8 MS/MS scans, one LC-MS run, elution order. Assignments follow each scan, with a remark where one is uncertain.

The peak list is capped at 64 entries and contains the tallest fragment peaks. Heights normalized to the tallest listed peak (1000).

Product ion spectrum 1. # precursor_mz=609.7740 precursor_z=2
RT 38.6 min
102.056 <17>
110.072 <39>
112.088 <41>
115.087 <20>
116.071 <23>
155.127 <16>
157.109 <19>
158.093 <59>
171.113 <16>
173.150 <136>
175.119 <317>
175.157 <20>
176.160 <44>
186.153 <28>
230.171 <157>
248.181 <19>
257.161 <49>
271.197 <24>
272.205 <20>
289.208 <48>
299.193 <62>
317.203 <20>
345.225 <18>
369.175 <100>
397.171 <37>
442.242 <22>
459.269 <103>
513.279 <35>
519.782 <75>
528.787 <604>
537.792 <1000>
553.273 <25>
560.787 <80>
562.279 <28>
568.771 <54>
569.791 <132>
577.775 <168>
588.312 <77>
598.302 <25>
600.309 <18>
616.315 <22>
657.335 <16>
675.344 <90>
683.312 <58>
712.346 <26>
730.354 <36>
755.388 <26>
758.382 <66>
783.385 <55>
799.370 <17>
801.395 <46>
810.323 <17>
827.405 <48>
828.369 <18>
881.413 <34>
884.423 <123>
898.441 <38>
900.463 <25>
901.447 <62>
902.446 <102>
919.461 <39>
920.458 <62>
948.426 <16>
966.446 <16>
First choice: [TMT6plex]-S[Phospho]M[Oxidation]SENAVR
Probability: 95%
Other contenders: [TMT6plex]-SM[Oxidation]S[Phospho]ENAVR [5%]
The fragments leave the site open.
Modifications: a TMT 6/10/11-plex tag on the N-terminus, phosphorylation on S1 and oxidation on M2
Residues whose order the peaks leave open: A6-V7
Assigned peaks (best match): 102.056 immonium E | 112.088 immonium R-NH3 | 157.109 y1-H2O | 158.093 y1-NH3 | 175.119 y1 | 230.171 tag ion | 257.161 y2-NH3 | 345.225 y3 | 369.175 a1 | 397.171 b1 | 442.242 y4-NH3 | 459.269 y4 | 560.787 parent-H3PO4(2+) | 577.775 parent-CH4SO(2+) | 588.312 y5 | 657.335 y6-H2O | 675.344 y6 | 758.382 y7-CH4SO | 810.323 b5-CH4SO

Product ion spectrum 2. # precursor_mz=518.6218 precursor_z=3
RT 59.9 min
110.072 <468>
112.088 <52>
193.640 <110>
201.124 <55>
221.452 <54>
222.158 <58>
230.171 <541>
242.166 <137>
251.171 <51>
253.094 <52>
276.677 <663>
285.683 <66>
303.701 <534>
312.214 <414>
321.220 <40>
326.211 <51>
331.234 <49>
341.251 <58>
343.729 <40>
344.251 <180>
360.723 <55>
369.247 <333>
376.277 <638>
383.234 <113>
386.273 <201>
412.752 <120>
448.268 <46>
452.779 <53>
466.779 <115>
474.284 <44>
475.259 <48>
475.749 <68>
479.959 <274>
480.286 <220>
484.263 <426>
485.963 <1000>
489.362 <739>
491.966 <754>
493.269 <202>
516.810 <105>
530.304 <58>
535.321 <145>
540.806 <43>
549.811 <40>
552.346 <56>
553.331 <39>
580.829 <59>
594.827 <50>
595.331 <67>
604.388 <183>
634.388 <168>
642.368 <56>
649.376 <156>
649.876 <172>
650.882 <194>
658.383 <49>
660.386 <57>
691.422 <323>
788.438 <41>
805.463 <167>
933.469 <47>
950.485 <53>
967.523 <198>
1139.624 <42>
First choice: [TMT6plex]-RPS[Phospho]VNSDLK[TMT6plex]
Probability: 99%
Other contenders: none close
Modifications: a TMT 6/10/11-plex tag on the N-terminus, phosphorylation on S3 and a TMT 6/10/11-plex tag on K9
Residues whose order the peaks leave open: S3-V4
Assigned peaks: 112.088 immonium R-NH3 | 193.640 b1(2+) | 230.171 tag ion | 242.166 b2(2+) | 276.677 b3-H3PO4(2+) | 326.211 b4-H3PO4(2+) | 376.277 y1 | 383.234 b5-H3PO4(2+) | 386.273 b1 | 484.263 b7-H3PO4(2+) | 485.963 parent-H3PO4(3+) | 489.362 y2 | 540.806 b8-H3PO4(2+) | 552.346 b3-H3PO4 | 604.388 y3 | 691.422 y4 | 788.438 y5-NH3 | 805.463 y5 | 967.523 b7-H3PO4

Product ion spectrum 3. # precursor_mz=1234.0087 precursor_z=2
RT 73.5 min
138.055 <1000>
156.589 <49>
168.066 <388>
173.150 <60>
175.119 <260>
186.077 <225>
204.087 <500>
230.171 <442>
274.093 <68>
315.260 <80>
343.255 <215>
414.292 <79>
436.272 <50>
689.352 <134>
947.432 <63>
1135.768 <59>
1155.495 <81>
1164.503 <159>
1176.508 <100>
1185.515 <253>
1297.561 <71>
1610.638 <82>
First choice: [TMT6plex]-IAC[Carbamidomethyl]DEEFSDS[Phospho]EDEGEGGRR
Probability: 45%
Other contenders: [TMT6plex]-IAC[Carbamidomethyl]DEEFS[Phospho]DSEDEGEGGRR [40%]
The fragments leave the site open.
Assigned peaks (best match): 175.119 y1 | 230.171 tag ion | 315.260 a1 | 343.255 b1 | 414.292 b2 | 689.352 b4 | 947.432 b6

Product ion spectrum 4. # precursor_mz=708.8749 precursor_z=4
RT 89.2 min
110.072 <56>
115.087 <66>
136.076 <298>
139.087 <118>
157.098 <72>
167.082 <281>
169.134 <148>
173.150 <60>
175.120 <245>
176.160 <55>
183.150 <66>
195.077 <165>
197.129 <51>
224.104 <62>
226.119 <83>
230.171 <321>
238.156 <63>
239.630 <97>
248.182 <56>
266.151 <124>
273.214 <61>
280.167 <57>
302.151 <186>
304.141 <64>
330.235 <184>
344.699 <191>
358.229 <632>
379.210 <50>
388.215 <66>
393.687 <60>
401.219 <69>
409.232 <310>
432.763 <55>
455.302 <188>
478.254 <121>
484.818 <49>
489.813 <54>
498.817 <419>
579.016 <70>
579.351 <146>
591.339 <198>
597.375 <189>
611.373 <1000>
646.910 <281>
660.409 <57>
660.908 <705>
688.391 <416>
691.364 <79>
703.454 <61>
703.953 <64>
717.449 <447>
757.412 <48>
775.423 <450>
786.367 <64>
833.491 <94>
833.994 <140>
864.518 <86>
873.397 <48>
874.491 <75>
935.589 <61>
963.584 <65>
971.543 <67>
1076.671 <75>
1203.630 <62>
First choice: [TMT6plex]-QPPK[TMT6plex]SPQVLYS[Phospho]PVSPLS[Phospho]PHR
Probability: 90%
Other contenders: [TMT6plex]-QPPK[TMT6plex]SPQVLY[Phospho]SPVSPLS[Phospho]PHR [10%]
The fragments leave the site open.
Modifications: a TMT 6/10/11-plex tag on the N-terminus, a TMT 6/10/11-plex tag on K4, phosphorylation on S11 and phosphorylation on S17
Residues whose order the peaks leave open: P2-K4, P6-Q7, Y10-V13, P15-S17, P18-H19
Assigned peaks (best match): 110.072 immonium H | 136.076 immonium Y | 169.134 PV-CO internal | 175.120 y1 | 197.129 PV internal | 226.119 PQ internal | 230.171 tag ion | 239.630 y4-H3PO4(2+) | 330.235 a1 | 344.699 y6-H3PO4(2+) | 358.229 b1 | 388.215 y7-H3PO4(2+) | 393.687 y6(2+) | 409.232 y3 | 455.302 b4(2+) | 478.254 y4-H3PO4 | 489.813 b5-H2O(2+) | 498.817 b5(2+) | 591.339 y5-H3PO4 | 611.373 b7(2+) | 660.908 b8(2+) | 688.391 y6-H3PO4 | 717.449 b9(2+) | 775.423 y7-H3PO4 | 786.367 y6 | 833.491 b11-H3PO4(2+) | 833.994 b11-H3PO4(2+) M+1 | 864.518 PPK[TMT6plex]SPQ internal | 873.397 y7 | 874.491 y8-H3PO4 | 971.543 y9-H3PO4 | 1203.630 b17-H2O(2+)

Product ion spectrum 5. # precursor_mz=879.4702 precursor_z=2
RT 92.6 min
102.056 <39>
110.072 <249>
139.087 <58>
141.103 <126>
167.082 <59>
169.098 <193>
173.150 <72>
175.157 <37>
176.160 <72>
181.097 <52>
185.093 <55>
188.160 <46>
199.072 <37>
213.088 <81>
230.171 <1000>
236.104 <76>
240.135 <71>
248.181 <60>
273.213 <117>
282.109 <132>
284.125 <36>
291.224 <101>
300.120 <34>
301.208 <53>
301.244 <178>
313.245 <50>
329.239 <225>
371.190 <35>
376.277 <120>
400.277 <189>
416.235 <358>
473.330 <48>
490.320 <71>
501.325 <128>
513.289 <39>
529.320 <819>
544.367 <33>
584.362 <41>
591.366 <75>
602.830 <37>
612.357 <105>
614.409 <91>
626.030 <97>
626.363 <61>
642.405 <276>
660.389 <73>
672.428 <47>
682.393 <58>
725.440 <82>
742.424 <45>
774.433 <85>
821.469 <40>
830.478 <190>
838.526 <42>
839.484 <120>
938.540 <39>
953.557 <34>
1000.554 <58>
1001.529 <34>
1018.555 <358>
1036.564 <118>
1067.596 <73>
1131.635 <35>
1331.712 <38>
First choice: [TMT6plex]-VAEIPFNS[Phospho]TNK[TMT6plex]
Probability: 95%
Other contenders: none close
Modifications: a TMT 6/10/11-plex tag on the N-terminus, phosphorylation on S8 and a TMT 6/10/11-plex tag on K11
Residues whose order the peaks leave open: P5-S8
Assigned peaks: 102.056 immonium E | 230.171 tag ion | 301.244 a1 | 329.239 b1 | 376.277 y1 | 400.277 b2 | 490.320 y2 | 501.325 a3 | 529.320 b3 | 591.366 y3 | 614.409 a4 | 642.405 b4 | 660.389 y4-H3PO4 | 774.433 y5-H3PO4 | 830.478 parent-H3PO4(2+) | 1018.555 y7-H3PO4 | 1131.635 y8-H3PO4 | 1331.712 y10-H3PO4

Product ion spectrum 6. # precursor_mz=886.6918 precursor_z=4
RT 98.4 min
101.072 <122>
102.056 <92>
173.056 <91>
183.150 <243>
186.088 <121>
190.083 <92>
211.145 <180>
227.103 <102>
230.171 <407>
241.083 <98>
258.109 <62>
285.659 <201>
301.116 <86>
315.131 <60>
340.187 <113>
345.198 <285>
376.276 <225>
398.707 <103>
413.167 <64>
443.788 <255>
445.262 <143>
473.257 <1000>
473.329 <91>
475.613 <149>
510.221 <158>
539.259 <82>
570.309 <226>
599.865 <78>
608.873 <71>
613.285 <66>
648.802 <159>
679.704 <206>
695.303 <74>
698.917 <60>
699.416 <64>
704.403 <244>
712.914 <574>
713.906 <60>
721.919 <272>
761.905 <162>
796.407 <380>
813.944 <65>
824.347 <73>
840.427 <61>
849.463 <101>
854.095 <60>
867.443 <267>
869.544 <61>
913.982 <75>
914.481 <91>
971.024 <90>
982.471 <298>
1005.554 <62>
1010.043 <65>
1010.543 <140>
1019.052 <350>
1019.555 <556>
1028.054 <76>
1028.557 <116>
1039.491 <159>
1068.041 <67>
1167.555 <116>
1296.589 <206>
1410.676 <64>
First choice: [TMT6plex]-DQPPEADGQELPLEASDPESRS[Phospho]PLSGRK[TMT6plex]
Probability: 60%
Other contenders: [TMT6plex]-DQPPEADGQELPLEASDPES[Phospho]RSPLSGRK[TMT6plex] [35%]
The fragments leave the site open.
Assigned peaks (best match): 101.072 immonium Q | 102.056 immonium E | 173.056 DG internal | 183.150 LP-CO internal | 186.088 GQ internal | 211.145 LP internal | 227.103 PE internal | 230.171 tag ion | 258.109 QE internal | 301.116 DGQ internal | 315.131 GQE internal | 340.187 ELP internal | 345.198 b1 | 376.276 y1 | 413.167 PEAD internal | 443.788 y6(2+) | 445.262 a2 | 473.257 b2 | 510.221 PPEAD internal | 570.309 b3 | 599.865 y9-H3PO4(2+) | 613.285 PLEASD internal | 712.914 y11-H3PO4(2+) | 761.905 y11(2+) | 796.407 b5 | 813.944 y13-H3PO4(2+) | 849.463 y14-H3PO4(2+) | 867.443 b6 | 869.544 y6-NH3 | 913.982 y15-H3PO4(2+) | 914.481 y15-H3PO4(2+) M+1 | 982.471 b7 | 1019.052 y17-H3PO4(2+) | 1019.555 y17-H3PO4(2+) M+1 | 1039.491 b8 | 1068.041 y17(2+) | 1167.555 b9 | 1296.589 b10

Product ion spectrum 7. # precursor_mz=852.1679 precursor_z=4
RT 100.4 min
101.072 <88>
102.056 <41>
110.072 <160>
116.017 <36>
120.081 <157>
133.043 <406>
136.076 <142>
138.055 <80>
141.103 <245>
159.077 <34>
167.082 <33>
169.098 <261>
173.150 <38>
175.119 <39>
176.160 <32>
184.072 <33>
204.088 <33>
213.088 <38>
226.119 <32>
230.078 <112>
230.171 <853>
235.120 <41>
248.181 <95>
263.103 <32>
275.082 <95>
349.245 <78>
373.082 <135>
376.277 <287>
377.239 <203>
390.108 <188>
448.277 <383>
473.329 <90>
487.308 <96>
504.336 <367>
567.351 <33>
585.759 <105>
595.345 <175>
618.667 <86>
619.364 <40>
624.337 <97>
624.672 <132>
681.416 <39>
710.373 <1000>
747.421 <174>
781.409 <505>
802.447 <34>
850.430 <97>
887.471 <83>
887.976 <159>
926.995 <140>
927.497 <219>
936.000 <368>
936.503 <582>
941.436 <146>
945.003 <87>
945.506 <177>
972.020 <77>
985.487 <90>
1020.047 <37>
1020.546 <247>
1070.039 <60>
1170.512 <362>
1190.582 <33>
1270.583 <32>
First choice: [TMT6plex]-FAFDAC[Carbamidomethyl]NDVPAPPK[TMT6plex]ESSAS[Phospho]EGADQK[TMT6plex]
Probability: 45%
Other contenders: [TMT6plex]-FAFDAC[Carbamidomethyl]NDVPAPPK[TMT6plex]ESS[Phospho]ASEGADQK[TMT6plex] [30%]; [TMT6plex]-FAFDAC[Carbamidomethyl]NDVPAPPK[TMT6plex]ES[Phospho]SASEGADQK[TMT6plex] [25%]
The fragments leave the site open.
Assigned peaks (best match): 101.072 immonium Q | 102.056 immonium E | 120.081 immonium F | 133.043 immonium C(cam) | 141.103 PA-CO internal | 159.077 SA internal | 169.098 PA internal | 230.078 ND internal | 230.171 tag ion | 263.103 FD internal | 275.082 C[Carbamidomethyl]N internal | 349.245 a1 | 376.277 y1 | 377.239 b1 | 390.108 C[Carbamidomethyl]ND internal | 448.277 b2 | 487.308 y2-NH3 | 504.336 y2 | 567.351 a3 | 595.345 b3 | 619.364 y3 | 681.416 PPK[TMT6plex]E internal | 710.373 b4 | 747.421 y5 | 781.409 b5 | 887.471 y13-H3PO4(2+) | 887.976 y13-H3PO4(2+) M+1 | 936.000 y14-H3PO4(2+) | 936.503 y14-H3PO4(2+) M+1 | 941.436 b6 | 1020.047 y16-H3PO4(2+) | 1170.512 b8 | 1190.582 y10-H3PO4

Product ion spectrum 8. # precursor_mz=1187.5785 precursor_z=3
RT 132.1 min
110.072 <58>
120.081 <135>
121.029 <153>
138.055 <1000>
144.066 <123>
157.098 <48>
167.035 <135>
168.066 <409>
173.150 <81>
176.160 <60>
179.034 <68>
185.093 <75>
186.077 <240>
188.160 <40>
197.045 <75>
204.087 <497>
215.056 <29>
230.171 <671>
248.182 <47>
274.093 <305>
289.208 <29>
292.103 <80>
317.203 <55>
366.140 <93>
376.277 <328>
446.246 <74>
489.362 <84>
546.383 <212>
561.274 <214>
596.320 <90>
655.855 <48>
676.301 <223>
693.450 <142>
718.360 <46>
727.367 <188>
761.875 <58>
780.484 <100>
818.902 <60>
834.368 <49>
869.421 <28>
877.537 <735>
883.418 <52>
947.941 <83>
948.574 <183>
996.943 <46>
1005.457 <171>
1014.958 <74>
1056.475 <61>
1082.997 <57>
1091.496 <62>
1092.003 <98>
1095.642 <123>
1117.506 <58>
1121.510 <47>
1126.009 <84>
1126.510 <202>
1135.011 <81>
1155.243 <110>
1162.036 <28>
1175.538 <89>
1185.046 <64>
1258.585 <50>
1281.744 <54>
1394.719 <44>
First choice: [TMT6plex]-SEDDSAK[TMT6plex]FDS[Phospho]NEEDTASVFAPSFGLK[TMT6plex]
Probability: 95%
Other contenders: none close
Modifications: a TMT 6/10/11-plex tag on the N-terminus, a TMT 6/10/11-plex tag on K7, phosphorylation on S10 and a TMT 6/10/11-plex tag on K26
Residues whose order the peaks leave open: S5-A6, F8-D9, S10-A16, S17-V18
Assigned peaks: 120.081 immonium F | 157.098 PS-CO internal | 185.093 PS internal | 230.171 tag ion | 289.208 a1 | 317.203 b1 | 376.277 y1 | 446.246 b2 | 489.362 y2 | 546.383 y3 | 561.274 b3 | 596.320 b7(2+) | 676.301 b4 | 693.450 y4 | 718.360 b9-H2O(2+) | 727.367 b9(2+) | 761.875 b10-H3PO4(2+) | 780.484 y5 | 818.902 b11-H3PO4(2+) | 834.368 b6 | 877.537 y6 | 883.418 b12-H3PO4(2+) | 947.941 b13-H3PO4(2+) | 948.574 y7 | 1005.457 b14-H3PO4(2+) | 1091.496 b16-H3PO4(2+) | 1092.003 b16-H3PO4(2+) M+1 | 1095.642 y8 | 1135.011 b17-H3PO4(2+) | 1281.744 y10

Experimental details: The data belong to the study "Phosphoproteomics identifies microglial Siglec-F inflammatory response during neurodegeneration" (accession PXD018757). Taxonomy: Mus musculus. Sample conditions: method: TMT labelled, phosphopeptide enrichment, LC-MS/MS. Proteins were cut into peptides with trypsin. Fragmentation | HCD.